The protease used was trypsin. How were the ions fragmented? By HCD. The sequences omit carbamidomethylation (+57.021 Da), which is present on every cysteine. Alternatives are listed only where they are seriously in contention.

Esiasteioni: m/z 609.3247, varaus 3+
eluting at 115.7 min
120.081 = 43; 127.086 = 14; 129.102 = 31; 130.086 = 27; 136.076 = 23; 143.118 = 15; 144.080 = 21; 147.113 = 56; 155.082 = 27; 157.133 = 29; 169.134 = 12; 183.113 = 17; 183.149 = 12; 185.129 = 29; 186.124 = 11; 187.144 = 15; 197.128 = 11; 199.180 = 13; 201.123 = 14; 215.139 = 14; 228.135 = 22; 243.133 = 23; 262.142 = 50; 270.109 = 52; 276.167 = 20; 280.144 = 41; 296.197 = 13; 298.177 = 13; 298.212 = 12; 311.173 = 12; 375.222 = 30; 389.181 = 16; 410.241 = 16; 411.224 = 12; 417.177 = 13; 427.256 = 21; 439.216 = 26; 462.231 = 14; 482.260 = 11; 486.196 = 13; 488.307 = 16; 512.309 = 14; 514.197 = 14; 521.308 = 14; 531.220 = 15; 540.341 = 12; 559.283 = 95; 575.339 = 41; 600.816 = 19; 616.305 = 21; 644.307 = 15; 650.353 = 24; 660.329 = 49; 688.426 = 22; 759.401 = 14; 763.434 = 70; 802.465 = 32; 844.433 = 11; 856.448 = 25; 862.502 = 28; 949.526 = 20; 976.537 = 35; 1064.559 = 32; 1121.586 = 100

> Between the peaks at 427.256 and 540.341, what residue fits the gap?
Peak-to-peak difference 113.085; matches leucine or isoleucine (L/I), residue mass 113.084.

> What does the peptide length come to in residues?
Length: 17 residues.

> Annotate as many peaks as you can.
276.167 -> y2 | 462.231 -> y4 | 559.283 -> y5 | 280.144 -> y5 2+ | 660.329 -> y6 | 759.401 -> y7 | 856.448 -> y8 | 185.129 -> b2 | 298.212 -> b3 | 427.256 -> b4 | 540.341 -> b5 | 157.133 -> a2 | 298.177 -> int PVT

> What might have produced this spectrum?
ALLELLDDSPVTPGETR (99%)

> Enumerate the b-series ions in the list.
b2, b3, b4 and b5.